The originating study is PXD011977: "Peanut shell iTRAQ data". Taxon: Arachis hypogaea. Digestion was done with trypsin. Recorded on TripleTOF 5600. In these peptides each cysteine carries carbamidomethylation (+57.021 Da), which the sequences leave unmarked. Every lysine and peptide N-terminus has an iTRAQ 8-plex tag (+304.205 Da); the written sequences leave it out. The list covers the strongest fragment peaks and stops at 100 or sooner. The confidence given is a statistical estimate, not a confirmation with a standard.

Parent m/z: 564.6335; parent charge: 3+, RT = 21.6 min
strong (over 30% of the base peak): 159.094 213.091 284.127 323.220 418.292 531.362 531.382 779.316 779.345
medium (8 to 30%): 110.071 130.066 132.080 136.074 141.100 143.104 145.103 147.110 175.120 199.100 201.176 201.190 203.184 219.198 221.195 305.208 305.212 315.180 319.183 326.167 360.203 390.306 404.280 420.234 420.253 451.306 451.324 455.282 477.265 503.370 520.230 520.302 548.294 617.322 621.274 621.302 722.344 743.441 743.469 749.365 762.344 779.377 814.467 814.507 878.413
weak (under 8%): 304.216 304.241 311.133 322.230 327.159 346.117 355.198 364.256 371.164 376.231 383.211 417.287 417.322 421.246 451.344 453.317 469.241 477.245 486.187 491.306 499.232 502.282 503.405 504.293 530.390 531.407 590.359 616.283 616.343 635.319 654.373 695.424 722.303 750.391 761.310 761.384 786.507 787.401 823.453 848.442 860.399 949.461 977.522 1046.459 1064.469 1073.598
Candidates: {"LLPDAVGTTCGQR": "99%"}
Mods: only the fixed ones; Formula: C64[13C]7H122N21[15N]O23S; Mass error: -11.4 ppm; Matched intensity: 34%; Bond coverage: 10 of 12; Order not fixed by the main ion series: G7-T8, G11-Q12
Interpreted peaks:
b1: 418.292
b2: 531.382
y7: 779.345
internal PDA: 284.127
b4: 743.469
y1: 175.120
y4: 520.230
y5: 621.274
y8: 878.413
b5: 814.507
whole tag: 305.212
y3: 360.203
a1: 390.306
y9: 949.461
internal CGQ: 346.117
y10-H2O: 1046.459
y8-H2O: 860.399
y10: 1064.469
a5: 786.507